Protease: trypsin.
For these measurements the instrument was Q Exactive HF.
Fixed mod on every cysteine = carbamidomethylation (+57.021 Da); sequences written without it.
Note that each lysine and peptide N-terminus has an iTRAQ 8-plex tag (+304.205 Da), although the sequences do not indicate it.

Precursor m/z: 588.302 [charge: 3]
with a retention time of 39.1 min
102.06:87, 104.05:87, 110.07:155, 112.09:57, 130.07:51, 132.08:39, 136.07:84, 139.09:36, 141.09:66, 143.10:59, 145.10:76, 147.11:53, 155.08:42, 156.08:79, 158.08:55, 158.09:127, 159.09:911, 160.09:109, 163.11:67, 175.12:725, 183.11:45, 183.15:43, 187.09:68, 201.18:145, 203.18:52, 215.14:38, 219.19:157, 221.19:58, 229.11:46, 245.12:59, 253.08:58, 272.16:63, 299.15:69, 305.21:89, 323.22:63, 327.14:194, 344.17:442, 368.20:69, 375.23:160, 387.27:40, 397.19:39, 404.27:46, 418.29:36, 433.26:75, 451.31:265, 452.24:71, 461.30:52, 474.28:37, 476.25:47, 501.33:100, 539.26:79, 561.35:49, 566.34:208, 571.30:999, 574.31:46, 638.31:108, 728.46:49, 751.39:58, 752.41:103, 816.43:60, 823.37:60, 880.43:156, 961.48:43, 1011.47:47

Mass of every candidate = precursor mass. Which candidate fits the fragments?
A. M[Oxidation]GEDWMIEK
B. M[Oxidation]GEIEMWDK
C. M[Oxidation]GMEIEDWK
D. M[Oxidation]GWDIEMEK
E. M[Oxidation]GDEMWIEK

Answer: B
Looking at matched b and y ions, we get 3 for A, 8 for B, 4 for C, 2 for D and 2 for E.

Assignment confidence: 99%
Fragment ions: 159.09 is imm W, 451.31 is y1, 566.34 is y2, 880.43 is b5, 638.31 is b3, 752.41 is y3, 305.21 is cleaved tag, 102.06 is imm E, 104.05 is imm M, 452.24 is b1, 368.20 is y3-NH3 2+, 816.43 is b5-CH4SO, 751.39 is b4, 1011.47 is b6, 574.31 is b3-CH4SO